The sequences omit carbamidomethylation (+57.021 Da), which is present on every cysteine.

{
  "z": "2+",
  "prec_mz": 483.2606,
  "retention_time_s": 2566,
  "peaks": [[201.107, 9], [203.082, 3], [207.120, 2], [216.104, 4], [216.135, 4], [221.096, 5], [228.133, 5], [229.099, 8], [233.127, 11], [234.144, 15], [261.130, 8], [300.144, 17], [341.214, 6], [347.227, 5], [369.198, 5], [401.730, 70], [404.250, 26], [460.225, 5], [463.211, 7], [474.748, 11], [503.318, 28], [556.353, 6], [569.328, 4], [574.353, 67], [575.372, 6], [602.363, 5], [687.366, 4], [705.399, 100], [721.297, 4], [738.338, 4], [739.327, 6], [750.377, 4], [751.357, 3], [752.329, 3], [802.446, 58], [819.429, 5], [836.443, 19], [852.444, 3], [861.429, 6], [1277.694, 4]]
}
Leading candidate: YPMAVGLSK, probability 99%
Modified residues: none
Formula: C44H72N10O12S
Share of listed intensity explained: 73%
Bonds covered: 7 of 8
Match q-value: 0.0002
Precursor neutral mass: 964.507 Da
Stretches of unproven order: S8-K9
Fragment assignments: 201.107: int(PM-CO); 216.135: y(2)-H2O; 228.133: int(AVG); 229.099: int(PM); 233.127: a(2); 234.144: y(2); 347.227: y(3); 401.730: y(8)^2+; 404.250: y(4); 474.748: precursor-NH3^2+; 503.318: y(5); 574.353: y(6); 705.399: y(7); 802.446: y(8)

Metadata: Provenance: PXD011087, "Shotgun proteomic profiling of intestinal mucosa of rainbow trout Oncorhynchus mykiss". The sample was obtained from Oncorhynchus mykiss. Recorded for this sample: material: posterior intestinal mucosa; treatment: Yersinia ruckeri biotype 2 (A7959-11) bath exposure; time: 3 days post exposure; extract: FASP tryptic digest. Cleavage enzyme: trypsin. Data acquired on TripleTOF 5600.